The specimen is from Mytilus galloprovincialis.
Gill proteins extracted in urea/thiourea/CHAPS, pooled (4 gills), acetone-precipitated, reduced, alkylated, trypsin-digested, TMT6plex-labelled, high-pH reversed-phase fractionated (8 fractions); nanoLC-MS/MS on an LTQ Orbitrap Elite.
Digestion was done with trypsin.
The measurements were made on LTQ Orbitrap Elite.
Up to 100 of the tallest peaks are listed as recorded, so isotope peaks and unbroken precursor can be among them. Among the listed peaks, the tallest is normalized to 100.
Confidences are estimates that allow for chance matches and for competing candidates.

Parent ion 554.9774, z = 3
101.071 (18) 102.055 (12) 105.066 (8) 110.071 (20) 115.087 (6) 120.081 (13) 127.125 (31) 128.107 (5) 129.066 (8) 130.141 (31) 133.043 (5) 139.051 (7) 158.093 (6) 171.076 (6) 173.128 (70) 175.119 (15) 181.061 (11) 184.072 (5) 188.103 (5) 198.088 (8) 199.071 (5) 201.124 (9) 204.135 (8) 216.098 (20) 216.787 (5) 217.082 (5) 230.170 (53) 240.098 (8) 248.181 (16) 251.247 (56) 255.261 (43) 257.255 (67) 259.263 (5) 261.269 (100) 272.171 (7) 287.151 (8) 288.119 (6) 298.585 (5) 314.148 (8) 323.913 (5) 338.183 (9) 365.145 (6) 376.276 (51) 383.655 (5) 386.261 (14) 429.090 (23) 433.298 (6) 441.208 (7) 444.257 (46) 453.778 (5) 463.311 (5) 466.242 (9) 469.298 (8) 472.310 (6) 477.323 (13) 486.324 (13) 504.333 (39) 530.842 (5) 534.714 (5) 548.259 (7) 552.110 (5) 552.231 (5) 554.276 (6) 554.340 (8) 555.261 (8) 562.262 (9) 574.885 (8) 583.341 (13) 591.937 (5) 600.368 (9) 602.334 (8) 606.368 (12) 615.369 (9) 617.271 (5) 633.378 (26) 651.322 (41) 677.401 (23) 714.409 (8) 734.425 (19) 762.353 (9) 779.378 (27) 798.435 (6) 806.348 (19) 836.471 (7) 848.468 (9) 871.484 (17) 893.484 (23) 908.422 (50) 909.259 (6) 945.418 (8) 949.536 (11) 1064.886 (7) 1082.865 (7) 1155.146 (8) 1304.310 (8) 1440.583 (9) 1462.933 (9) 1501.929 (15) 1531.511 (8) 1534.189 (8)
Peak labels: {"376.276": "y1 +K(tmt)", "504.333": "y2 +Q", "633.378": "y3 +E", "734.425": "y4 +T", "848.468": "y5 +N", "486.324": "b2 +QK(tmt)", "600.368": "b3 +N", "714.409": "b4 +N", "615.369": "y3-H2O", "469.298": "b2-NH3", "583.341": "b3-NH3", "798.435": "b5-NH3", "101.071": "a1", "102.055": "imm E", "230.170": "whole tag", "127.125": "reporter", "130.141": "reporter"}
Suggested sequence: QK(tmt)NNTNTEQK(tmt)
Conf.: confident, 99%
Precursor error: +0.1 ppm; Explained intensity: 24%; Cleavages seen: 8 of 9; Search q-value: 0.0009